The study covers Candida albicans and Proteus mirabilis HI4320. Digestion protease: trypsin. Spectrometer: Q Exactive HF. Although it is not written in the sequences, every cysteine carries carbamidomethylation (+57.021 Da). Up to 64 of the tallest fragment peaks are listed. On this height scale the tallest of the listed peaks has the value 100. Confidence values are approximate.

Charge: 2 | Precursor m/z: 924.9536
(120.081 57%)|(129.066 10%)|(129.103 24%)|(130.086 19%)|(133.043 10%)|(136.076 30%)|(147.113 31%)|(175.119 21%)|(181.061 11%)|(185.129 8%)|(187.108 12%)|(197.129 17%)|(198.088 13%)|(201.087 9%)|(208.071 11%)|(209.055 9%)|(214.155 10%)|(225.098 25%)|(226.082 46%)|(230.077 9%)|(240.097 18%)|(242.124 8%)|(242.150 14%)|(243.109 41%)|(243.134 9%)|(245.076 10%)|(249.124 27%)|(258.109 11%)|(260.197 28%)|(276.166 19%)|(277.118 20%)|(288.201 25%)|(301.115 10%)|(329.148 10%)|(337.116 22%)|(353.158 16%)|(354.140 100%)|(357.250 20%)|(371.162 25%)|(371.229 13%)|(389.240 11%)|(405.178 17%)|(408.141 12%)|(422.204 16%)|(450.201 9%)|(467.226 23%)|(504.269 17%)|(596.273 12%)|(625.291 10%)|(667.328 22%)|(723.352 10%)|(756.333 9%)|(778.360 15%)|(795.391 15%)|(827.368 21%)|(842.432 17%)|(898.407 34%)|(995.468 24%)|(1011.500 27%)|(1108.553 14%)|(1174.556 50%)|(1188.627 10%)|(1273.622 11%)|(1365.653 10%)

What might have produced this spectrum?
1. QNQLEQLAEQYDELK: 0.99

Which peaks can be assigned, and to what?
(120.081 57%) [?]|(129.066 10%) [?]|(129.103 24%) [y1-H2O]|(130.086 19%) [y1-NH3]|(133.043 10%) [?]|(136.076 30%) [imm. Y]|(147.113 31%) [y1]|(175.119 21%) [?]|(181.061 11%) [?]|(185.129 8%) [int(LA)]|(187.108 12%) [?]|(197.129 17%) [?]|(198.088 13%) [?]|(201.087 9%) [int(AE)]|(208.071 11%) [?]|(209.055 9%) [?]|(214.155 10%) [int(QL-CO)]|(225.098 25%) [b2-H2O]|(226.082 46%) [b2-NH3]|(230.077 9%) [?]|(240.097 18%) [int(EQ-H2O)]|(242.124 8%) [?]|(242.150 14%) [int(QL)]|(243.109 41%) [b2]|(243.134 9%) [int(LE)]|(245.076 10%) [int(DE)]|(249.124 27%) [?]|(258.109 11%) [int(EQ)]|(260.197 28%) [y2]|(276.166 19%) [?]|(277.118 20%) [?]|(288.201 25%) [?]|(301.115 10%) [?]|(329.148 10%) [int(AEQ)]|(337.116 22%) [?]|(353.158 16%) [b3-H2O]|(354.140 100%) [b3-NH3]|(357.250 20%) [?]|(371.162 25%) [?]|(371.229 13%) [y3-H2O]|(389.240 11%) [y3]|(405.178 17%) [?]|(408.141 12%) [int(YDE)]|(422.204 16%) [?]|(450.201 9%) [?]|(467.226 23%) [b4-NH3]|(504.269 17%) [y4]|(596.273 12%) [b5-NH3]|(625.291 10%) [?]|(667.328 22%) [y5]|(723.352 10%) [?]|(756.333 9%) [?]|(778.360 15%) [y6-NH3]|(795.391 15%) [y6]|(827.368 21%) [?]|(842.432 17%) [?]|(898.407 34%) [?]|(995.468 24%) [y8]|(1011.500 27%) [?]|(1108.553 14%) [y9]|(1174.556 50%) [?]|(1188.627 10%) [?]|(1273.622 11%) [?]|(1365.653 10%) [y11]

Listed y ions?
y1, y2, y3, y4, y5, y6, y8, y9 and y11.

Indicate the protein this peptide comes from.
DNA-directed RNA polymerase subunit beta (rpoB, B4EYU9, Proteus mirabilis), residues 1008 to 1022.